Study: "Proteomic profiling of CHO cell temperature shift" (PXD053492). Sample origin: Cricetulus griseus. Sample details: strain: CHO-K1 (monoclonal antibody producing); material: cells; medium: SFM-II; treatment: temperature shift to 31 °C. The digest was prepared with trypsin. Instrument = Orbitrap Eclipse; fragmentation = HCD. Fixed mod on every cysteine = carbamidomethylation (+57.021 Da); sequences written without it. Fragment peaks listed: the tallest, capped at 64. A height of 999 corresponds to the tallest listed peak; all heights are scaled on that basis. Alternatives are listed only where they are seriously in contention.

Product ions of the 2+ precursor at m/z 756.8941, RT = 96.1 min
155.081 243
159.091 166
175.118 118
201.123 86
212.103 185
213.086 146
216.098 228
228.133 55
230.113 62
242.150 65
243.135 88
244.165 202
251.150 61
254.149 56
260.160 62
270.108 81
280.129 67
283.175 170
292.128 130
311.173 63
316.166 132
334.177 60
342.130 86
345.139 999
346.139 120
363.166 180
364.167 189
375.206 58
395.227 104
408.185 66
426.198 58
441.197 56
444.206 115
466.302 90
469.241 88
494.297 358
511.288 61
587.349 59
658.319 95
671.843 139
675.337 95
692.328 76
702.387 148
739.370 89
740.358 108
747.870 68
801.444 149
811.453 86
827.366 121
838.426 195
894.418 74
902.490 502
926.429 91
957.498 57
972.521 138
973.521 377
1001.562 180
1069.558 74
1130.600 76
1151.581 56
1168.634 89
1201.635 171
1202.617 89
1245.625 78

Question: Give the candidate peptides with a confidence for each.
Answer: LGPDEVTVDIDAIR (secure, 99%)

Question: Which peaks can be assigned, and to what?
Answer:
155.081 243 n/a
159.091 166 n/a
175.118 118 y1
201.123 86 n/a
212.103 185 n/a
213.086 146 n/a
216.098 228 n/a
228.133 55 n/a
230.113 62 n/a
242.150 65 n/a
243.135 88 n/a
244.165 202 n/a
251.150 61 n/a
254.149 56 n/a
260.160 62 n/a
270.108 81 n/a
280.129 67 n/a
283.175 170 n/a
292.128 130 n/a
311.173 63 n/a
316.166 132 n/a
334.177 60 n/a
342.130 86 n/a
345.139 999 n/a
346.139 120 n/a
363.166 180 n/a
364.167 189 n/a
375.206 58 n/a
395.227 104 n/a
408.185 66 n/a
426.198 58 n/a
441.197 56 n/a
444.206 115 n/a
466.302 90 n/a
469.241 88 n/a
494.297 358 n/a
511.288 61 n/a
587.349 59 y5
658.319 95 n/a
671.843 139 y12^2
675.337 95 n/a
692.328 76 n/a
702.387 148 n/a
739.370 89 n/a
740.358 108 n/a
747.870 68 n/a
801.444 149 y7
811.453 86 n/a
827.366 121 n/a
838.426 195 n/a
894.418 74 n/a
902.490 502 y8
926.429 91 n/a
957.498 57 n/a
972.521 138 n/a
973.521 377 n/a
1001.562 180 y9
1069.558 74 n/a
1130.600 76 y10
1151.581 56 n/a
1168.634 89 n/a
1201.635 171 n/a
1202.617 89 n/a
1245.625 78 y11
Another precursor seems to contribute: GPGVDLPSVNLSMPK [z=2] - 155.081 is b2, 212.103 is b3, 244.165 is y2, 375.206 is y3, 426.198 is b5, 972.521 is y9